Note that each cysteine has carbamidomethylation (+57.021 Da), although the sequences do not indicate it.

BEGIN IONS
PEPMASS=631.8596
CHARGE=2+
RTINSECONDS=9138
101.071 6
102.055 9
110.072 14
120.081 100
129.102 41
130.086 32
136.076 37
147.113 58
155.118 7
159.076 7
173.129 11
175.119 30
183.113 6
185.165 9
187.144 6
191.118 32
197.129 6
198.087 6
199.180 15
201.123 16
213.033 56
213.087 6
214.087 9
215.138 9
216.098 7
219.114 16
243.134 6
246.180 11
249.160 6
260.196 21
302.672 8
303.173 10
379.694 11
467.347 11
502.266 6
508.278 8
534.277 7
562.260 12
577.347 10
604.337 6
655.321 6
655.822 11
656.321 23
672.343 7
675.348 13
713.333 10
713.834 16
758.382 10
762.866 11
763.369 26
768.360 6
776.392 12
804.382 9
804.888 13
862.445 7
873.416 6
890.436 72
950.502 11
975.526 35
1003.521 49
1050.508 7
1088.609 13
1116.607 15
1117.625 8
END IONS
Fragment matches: y1 +K at 147.11, y2 +I at 260.20, b4 at 562.26, b5 +L at 675.35, b6 +T at 776.39, b7 +N at 890.44, b8 +L at 1003.52, b8 2+ at 502.27, b9 +I at 1116.61, y1-H2O at 129.10, y1-NH3 at 130.09, y9-H2O at 1088.61, b6-H2O at 758.38, b6-H2O 2+ at 379.69, b7-NH3 at 873.42, a7 at 862.45, a8 at 975.53, imm. E at 102.06, imm. F at 120.08
Top candidate: RFEELTNLIK
Chance of being right: 99%
Share of listed intensity explained: 48% | Taxon: Danio rerio

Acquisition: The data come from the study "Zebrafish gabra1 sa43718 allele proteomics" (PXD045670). The sample material stems from Danio rerio. Recorded for this sample: material: whole brain homogenate. Proteolysis: trypsin. Run on Q Exactive.